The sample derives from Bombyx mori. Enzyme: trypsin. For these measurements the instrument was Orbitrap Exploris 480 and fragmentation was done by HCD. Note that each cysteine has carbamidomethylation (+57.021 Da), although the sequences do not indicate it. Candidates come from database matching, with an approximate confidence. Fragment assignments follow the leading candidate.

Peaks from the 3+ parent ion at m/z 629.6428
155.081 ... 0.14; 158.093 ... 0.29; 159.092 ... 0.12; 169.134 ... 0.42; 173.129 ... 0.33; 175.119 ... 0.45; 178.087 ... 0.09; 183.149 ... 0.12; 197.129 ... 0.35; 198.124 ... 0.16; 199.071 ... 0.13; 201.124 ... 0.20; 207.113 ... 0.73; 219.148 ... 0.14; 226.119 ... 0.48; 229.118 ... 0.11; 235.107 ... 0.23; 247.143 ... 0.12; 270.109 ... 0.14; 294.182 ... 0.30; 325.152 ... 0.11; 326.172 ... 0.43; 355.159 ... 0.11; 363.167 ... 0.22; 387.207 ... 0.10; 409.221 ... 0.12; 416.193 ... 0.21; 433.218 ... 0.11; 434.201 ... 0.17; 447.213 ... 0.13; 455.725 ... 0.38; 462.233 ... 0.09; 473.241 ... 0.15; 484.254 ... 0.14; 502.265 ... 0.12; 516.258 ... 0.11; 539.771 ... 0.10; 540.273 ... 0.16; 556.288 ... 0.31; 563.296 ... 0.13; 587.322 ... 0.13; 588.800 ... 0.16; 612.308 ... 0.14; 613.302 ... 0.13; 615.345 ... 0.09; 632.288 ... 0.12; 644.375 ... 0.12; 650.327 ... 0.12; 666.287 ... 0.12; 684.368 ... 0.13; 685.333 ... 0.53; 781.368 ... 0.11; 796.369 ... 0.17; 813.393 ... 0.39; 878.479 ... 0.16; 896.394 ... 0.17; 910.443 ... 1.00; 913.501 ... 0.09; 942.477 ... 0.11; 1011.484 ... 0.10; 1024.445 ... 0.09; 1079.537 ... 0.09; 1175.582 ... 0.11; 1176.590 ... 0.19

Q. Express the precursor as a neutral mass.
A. 1885.907 Da, from (m/z − 1.00728) × 3.

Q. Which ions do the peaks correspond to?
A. 175.119 y1 +R; 409.221 y3 +YA; 556.288 y4 +F; 685.333 y5 +E; 813.393 y6 +Q; 910.443 y7 +P; 455.725 y7++; 1011.484 y8 +T; 235.107 b2 +AY; 363.167 b3 +Q; 462.233 b4 +V; 666.287 b6 +M(ox)G; 158.093 y1-NH3; 796.369 y6-NH3; 447.213 y7-NH3++; 207.113 a2; 155.081 GP internal; 198.124 PQ-CO internal; 226.119 PQ internal; 355.159 PQE internal

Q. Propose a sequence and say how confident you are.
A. AYQVM(ox)GPLTPQEFYAR
Conf.: 99%
Could also be: none found

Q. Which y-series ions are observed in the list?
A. y1, y3, y4, y5, y6, y7 and y8.